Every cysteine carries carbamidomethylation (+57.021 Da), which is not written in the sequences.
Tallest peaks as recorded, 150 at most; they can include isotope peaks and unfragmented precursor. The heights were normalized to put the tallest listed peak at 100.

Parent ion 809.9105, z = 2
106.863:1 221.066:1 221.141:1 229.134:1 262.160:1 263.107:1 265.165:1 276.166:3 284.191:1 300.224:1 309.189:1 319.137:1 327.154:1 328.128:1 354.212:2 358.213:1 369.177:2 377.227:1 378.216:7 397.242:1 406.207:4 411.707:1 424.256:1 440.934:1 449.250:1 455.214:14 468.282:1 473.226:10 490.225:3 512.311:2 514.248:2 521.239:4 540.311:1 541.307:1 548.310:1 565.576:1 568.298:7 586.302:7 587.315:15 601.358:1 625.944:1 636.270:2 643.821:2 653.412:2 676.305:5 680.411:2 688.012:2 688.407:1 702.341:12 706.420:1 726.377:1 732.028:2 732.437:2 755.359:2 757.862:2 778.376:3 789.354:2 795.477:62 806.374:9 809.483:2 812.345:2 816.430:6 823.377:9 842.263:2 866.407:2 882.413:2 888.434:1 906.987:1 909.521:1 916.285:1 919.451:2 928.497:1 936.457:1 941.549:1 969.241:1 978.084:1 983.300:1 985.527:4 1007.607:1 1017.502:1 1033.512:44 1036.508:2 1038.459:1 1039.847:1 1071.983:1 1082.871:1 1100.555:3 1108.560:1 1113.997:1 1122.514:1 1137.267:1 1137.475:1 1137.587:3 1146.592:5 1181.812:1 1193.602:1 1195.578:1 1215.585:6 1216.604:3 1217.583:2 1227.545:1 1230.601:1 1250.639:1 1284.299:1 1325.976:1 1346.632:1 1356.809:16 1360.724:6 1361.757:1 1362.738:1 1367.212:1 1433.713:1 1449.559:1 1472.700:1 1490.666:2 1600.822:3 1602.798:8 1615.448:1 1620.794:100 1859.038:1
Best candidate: EEK(hib)LPLFWNDNK (0.90)
Mods: hydroxyisobutyrylation on K3
Monoisotopic mass: 1617.8039 Da
Precursor mass error: +1.6 ppm
Matched intensity: 23%
Bond coverage: 8 of 11
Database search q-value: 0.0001
Taxon: Mus musculus
Fragment ions:
358.213 → internal-PLF
455.214 → b3-H2O
473.226 → b3
490.225 → y4
568.298 → b4-H2O
586.302 → b4
676.305 → y5
823.377 → y6
936.457 → y7
1033.512 → y8
1146.592 → y9
1360.724 → y10
1472.700 → b11

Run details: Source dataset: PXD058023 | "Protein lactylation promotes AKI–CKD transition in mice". Species sampled: Mus musculus. Sample conditions: material: kidney. Proteolytic enzyme: trypsin. Instrument used: timsTOF Pro. Peaks come from MaxQuant's processed lists, in which most multiply charged fragments are given as 1+.